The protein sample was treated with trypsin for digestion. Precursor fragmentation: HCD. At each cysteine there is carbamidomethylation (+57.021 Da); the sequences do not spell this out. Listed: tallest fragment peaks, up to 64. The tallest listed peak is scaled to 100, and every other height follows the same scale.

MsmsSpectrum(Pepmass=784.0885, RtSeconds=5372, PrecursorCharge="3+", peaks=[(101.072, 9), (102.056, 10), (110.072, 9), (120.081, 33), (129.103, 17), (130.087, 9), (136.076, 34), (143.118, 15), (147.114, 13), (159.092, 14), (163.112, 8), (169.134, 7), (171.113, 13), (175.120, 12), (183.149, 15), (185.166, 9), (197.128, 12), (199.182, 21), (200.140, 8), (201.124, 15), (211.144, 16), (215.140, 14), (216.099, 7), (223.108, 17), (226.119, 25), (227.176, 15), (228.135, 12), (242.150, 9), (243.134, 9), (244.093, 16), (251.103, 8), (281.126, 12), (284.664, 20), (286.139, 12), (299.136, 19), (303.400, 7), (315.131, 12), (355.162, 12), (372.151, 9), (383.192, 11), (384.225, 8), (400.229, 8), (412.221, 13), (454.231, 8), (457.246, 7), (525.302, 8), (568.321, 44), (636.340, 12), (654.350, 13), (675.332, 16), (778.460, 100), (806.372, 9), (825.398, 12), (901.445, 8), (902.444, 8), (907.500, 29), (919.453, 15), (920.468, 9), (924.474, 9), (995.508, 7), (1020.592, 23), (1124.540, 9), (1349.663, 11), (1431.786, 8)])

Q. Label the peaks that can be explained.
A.
175.12,y1+
400.23,y4+
568.32,y6+
284.66,y6++
778.46,y8+
907.50,y9+
1020.59,y10+
1431.79,y14+
244.09,b2+
315.13,b3+
372.15,b4+
806.37,b8+
919.45,b9+
901.45,b9-H2O+
216.10,a2+
226.12,internal PAG
242.15,internal AGL
281.13,internal PSN-H2O
299.14,internal PSN
412.22,internal IPSN
525.30,internal PSNIL
654.35,internal PSNILE
102.06,imm E
136.08,imm Y
902.44,b9-H2O+ 13C

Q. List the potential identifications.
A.
- NEAGLTGYIPSNILEPLPAGAPR, firm, 99%

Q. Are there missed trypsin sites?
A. No.

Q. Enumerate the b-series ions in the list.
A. b2, b3, b4, b8 and b9.

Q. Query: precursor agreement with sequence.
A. Against the calculated m/z of 784.0849, the error is +4.6 ppm.